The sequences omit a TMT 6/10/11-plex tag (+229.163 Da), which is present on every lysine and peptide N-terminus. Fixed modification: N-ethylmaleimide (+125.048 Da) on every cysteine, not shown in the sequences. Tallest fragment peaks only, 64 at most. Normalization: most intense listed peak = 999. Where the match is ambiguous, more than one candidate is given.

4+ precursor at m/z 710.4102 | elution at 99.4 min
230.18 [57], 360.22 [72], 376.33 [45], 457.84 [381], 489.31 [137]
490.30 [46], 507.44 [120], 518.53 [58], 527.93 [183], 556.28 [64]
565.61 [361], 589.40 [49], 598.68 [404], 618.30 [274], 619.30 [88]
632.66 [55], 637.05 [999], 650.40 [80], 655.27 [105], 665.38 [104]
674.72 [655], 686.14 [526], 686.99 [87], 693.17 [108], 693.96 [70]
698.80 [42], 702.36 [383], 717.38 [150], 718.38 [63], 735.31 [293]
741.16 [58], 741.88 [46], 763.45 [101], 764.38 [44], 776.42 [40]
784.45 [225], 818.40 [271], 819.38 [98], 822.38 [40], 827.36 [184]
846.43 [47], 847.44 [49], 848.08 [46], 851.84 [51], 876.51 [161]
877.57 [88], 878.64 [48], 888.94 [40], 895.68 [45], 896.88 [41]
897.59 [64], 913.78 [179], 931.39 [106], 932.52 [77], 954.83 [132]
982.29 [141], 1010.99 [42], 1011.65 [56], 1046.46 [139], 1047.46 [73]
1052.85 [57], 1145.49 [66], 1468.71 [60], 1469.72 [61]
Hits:
1) SFGELLHKPLLVDLTVEEGQR | 99%
Matched intensity: 73%; Bond coverage: 14 of 20; Precursor neutral mass: 2837.612 Da; Residues whose order the peaks leave open: S1-E4, P9-L10, G19-R21
What each peak is:
360.22 → y3
489.31 → y4
490.30 → y4 isotope
507.44 → b7^2
527.93 → b10^3
565.61 → b11^3
598.68 → b12^3
618.30 → y5
619.30 → y5 isotope
637.05 → b13^3
650.40 → b4
655.27 → y15^3
674.72 → b14^3
686.14 → b8^2 or y12^2
693.17 → y16^3
717.38 → y6
718.38 → y6 isotope
763.45 → b5
764.38 → b5 isotope
784.45 → b17^3
818.40 → y7
819.38 → y7 isotope
827.36 → b18^3
847.44 → b11^2
876.51 → b6
877.57 → b6 isotope
913.78 → y14^2
931.39 → y8
932.52 → y8 isotope
954.83 → b13^2
982.29 → y15^2
1046.46 → y9
1047.46 → y9 isotope
1145.49 → y10
1468.71 → y13
1469.72 → y13 isotope

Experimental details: Sample species: Mus musculus. Peptides were generated by digestion with trypsin. Spectra from LTQ Orbitrap Velos, fragmentation method CID. The fragment scans are low resolution (about ±0.5 m/z).